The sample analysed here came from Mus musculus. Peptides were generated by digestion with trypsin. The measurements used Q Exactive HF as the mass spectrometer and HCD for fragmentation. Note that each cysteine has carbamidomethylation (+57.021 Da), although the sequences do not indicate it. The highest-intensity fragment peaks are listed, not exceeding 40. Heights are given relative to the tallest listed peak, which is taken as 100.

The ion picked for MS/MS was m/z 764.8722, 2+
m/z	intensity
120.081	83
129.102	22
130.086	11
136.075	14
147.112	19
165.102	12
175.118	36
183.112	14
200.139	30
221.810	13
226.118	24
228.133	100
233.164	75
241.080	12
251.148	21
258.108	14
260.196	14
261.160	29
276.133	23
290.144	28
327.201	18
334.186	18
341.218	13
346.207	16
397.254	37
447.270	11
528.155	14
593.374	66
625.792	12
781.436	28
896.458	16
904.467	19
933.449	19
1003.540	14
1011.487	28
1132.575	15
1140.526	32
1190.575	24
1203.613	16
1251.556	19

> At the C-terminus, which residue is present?
Lysine, K.

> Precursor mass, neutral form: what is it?
The m/z less the proton mass (1.00728), all multiplied by 2, is 1527.730 Da.

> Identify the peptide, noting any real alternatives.
* LFQEDN[Deamidated]GMPVHLK (confident)

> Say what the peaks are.
147.11 -> y1 +K, 260.20 -> y2 +L, 397.25 -> y3 +H, 593.37 -> y5 +PV, 781.44 -> y7 +GM, 896.46 -> y8 +N[Deamidated], 1011.49 -> y9 +D, 1140.53 -> y10 +E, 261.16 -> b2 +LF, 129.10 -> y1-H2O, 130.09 -> y1-NH3, 625.79 -> y11-H2O²⁺, 1251.56 -> b11-H2O, 233.16 -> a2, 251.15 -> internal HL, 258.11 -> internal QE, 276.13 -> internal FQ, 334.19 -> internal PVH, 447.27 -> internal PVHL, 120.08 -> F immonium

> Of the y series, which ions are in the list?
y1, y2, y3, y5, y7, y8, y9 and y10.

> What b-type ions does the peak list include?
b2.

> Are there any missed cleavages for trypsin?
Missed cleavages: none.